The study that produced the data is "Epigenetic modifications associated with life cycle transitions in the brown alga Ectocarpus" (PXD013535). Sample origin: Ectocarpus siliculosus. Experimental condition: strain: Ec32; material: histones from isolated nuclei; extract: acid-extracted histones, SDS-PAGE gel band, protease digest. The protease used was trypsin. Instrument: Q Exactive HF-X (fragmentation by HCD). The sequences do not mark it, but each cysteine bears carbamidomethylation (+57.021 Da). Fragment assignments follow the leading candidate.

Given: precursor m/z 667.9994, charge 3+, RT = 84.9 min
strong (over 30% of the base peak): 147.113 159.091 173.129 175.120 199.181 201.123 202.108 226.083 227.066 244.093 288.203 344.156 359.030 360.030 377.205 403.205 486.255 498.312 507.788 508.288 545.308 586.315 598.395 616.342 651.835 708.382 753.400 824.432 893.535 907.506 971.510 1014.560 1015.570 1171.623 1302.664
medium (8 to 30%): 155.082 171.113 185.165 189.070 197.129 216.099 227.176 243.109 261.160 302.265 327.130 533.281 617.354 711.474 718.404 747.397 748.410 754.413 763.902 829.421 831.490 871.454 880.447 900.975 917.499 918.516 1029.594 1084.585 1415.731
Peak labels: 175.120 -> y(1) | 288.203 -> y(2) | 545.308 -> y(4) | 616.342 -> y(5) | 753.400 -> y(6) | 377.205 -> y(6)^2+ | 824.432 -> y(7) | 971.510 -> y(8) | 486.255 -> y(8)^2+ | 1084.585 -> y(9) | 1171.623 -> y(10) | 586.315 -> y(10)^2+ | 1302.664 -> y(11) | 651.835 -> y(11)^2+ | 1415.731 -> y(12) | 708.382 -> y(12)^2+ | 829.421 -> y(14)^2+ | 244.093 -> b(2) | 763.902 -> y(13)-17^2+ | 871.454 -> y(15)-17^2+ | 226.083 -> b(2)-18 | 227.066 -> b(2)-17 | 327.130 -> b(3)-18 | 216.099 -> a(2) | 173.129 -> int(SI-28) | 201.123 -> int(SI) | 243.109 -> int(NQ) | 261.160 -> int(IF) | 344.156 -> int(QTN)
Candidate peptides: {"DQTNQLMSIFAHAEQLR": "99%"}
Precursor error: +1.3 ppm
Matched intensity: 51%
Cleavages seen: 13 of 16
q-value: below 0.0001
Organism: Ectocarpus siliculosus
Observed mass: 2000.976 Da
Stretches of unproven order: D1-Q2, N4-Q5, E14-Q15